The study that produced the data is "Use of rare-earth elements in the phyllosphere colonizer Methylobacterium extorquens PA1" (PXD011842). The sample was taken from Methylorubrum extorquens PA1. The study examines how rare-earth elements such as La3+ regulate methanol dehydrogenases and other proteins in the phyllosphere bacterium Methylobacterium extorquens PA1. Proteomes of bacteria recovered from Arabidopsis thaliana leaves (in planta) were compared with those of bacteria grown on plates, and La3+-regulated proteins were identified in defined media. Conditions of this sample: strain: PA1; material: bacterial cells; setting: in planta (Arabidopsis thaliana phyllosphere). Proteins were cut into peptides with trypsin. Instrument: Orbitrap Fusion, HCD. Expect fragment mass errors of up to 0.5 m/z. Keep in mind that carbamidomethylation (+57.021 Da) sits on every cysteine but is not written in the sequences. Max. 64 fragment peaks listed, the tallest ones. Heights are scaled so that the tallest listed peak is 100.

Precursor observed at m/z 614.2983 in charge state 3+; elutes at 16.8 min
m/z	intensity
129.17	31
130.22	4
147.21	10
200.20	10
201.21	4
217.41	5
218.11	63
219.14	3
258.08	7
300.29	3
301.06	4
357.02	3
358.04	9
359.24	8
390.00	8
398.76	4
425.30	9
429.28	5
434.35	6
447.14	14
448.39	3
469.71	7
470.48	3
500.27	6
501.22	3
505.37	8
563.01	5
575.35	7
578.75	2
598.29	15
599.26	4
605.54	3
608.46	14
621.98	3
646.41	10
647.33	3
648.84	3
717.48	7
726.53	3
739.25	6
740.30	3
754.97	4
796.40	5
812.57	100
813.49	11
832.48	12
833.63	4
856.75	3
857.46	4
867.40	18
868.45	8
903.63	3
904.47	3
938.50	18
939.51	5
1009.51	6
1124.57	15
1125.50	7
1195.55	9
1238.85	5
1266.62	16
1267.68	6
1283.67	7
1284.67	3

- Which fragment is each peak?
  147.21 = y1, 218.11 = y2, 447.14 = y5, 575.35 = y6, 646.41 = y7, 717.48 = y8, 832.48 = y9, 903.63 = y10, 796.40 = b7, 398.76 = b7^2, 867.40 = b8, 434.35 = b8^2, 938.50 = b9, 469.71 = b9^2, 1009.51 = b10, 1124.57 = b11, 563.01 = b11^2, 1195.55 = b12, 1266.62 = b13, 726.53 = b15^2, 754.97 = b16^2, 812.57 = b17^2, 129.17 = y1-H2O, 200.20 = y2-H2O, 429.28 = y5-H2O, 425.30 = b8-H2O^2 or b4-NH3, 505.37 = b10^2 or y16^3, 598.29 = b5 or b12^2, 608.46 = prec-H2O^3, 647.33 = y7 M+1, 833.63 = y9 M+1, 868.45 = b8 M+1, 939.51 = b9 M+1, 1125.50 = b11 M+1, 1267.68 = b13 M+1

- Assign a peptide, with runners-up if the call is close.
  (pyro)-QSENRPTAAADAAKGGDAK
Estimated probability: 99%

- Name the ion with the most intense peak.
  Identity of m/z 812.57: b17^2 - the first 17 residues (QSENRPTAAADAAKGGD), charge 2+.

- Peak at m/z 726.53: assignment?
  For m/z 726.53, the assignment is b15^2: the first 15 residues (QSENRPTAAADAAKG), charge 2+.

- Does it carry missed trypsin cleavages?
  1; cleavage was missed after K14.

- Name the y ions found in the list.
  y1, y2, y5, y6, y7, y8, y9 and y10.